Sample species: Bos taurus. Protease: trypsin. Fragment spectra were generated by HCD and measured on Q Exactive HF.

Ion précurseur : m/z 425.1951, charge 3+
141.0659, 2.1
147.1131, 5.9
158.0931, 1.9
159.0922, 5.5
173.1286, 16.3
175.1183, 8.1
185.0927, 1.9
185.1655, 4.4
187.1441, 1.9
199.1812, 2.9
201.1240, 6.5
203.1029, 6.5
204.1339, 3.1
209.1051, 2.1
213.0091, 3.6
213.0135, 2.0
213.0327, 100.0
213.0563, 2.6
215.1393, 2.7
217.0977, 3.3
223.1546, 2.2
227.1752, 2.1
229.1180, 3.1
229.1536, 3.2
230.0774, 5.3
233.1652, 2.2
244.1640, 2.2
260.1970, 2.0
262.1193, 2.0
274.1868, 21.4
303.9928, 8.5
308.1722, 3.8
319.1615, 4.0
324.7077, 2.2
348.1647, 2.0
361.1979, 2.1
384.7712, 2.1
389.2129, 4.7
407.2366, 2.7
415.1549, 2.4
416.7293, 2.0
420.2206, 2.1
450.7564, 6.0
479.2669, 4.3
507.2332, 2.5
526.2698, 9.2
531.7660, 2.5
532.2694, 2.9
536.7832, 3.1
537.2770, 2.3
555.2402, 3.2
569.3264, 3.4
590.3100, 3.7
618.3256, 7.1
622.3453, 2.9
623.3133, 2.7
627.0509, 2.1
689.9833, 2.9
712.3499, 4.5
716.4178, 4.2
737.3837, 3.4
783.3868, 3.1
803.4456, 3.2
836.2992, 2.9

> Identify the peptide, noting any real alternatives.
FNDNAWHDVR
Estimated confidence: 99%
Close rivals: none close

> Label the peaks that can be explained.
158.0931 -> y1-NH3+ | 159.0922 -> imm. W | 175.1183 -> y1+ | 262.1193 -> b2+ | 274.1868 -> y2+ | 348.1647 -> y5-NH3++ | 389.2129 -> y3+ | 526.2698 -> y4+ | 555.2402 -> y9-NH3++ | 712.3499 -> y5+ | 783.3868 -> y6+

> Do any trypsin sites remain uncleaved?
It has none.

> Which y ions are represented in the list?
y1, y2, y3, y4, y5 and y6.

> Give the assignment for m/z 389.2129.
m/z 389.2129: y3+, the last 3 residues (DVR), charge 1+.